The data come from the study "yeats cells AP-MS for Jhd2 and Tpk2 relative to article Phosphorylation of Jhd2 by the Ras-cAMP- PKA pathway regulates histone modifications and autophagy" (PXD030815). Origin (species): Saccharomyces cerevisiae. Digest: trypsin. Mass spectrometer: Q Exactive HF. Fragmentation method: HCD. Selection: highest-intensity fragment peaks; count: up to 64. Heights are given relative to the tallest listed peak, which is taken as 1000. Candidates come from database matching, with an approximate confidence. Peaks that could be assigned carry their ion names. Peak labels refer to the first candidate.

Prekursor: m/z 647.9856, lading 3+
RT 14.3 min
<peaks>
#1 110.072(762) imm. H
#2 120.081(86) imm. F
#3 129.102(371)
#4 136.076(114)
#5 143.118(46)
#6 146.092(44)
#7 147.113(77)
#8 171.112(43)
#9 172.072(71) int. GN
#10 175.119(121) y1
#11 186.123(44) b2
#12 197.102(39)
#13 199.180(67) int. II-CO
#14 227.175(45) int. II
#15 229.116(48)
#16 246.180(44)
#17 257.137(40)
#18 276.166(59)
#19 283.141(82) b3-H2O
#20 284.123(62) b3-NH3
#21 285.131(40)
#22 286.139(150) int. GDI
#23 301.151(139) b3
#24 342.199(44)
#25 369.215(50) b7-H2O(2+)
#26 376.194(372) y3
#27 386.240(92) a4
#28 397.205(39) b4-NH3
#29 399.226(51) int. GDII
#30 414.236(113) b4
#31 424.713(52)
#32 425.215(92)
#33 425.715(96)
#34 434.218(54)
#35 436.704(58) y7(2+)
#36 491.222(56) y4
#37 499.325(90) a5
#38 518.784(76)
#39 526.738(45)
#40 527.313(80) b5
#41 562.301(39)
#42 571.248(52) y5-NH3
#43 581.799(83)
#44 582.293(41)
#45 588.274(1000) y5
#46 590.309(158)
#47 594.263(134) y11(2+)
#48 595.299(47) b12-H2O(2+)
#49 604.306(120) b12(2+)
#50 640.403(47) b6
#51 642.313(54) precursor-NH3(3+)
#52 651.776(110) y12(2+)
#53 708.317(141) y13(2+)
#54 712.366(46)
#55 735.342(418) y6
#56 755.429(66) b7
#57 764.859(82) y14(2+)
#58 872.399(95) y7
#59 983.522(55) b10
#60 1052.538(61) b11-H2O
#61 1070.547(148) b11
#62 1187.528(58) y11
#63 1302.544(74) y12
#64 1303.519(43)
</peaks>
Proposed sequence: KGDIIIDGGNSHFPDSNR
Conf.: near certain
Calculated monoisotopic mass: 1940.9341 Da | Precursor mass error: +0.5 ppm | Matched intensity: 75% | From protein: 6-phosphogluconate dehydrogenase, decarboxylating 1 (GND1, P38720) | Location: 93-110 | Species: Saccharomyces cerevisiae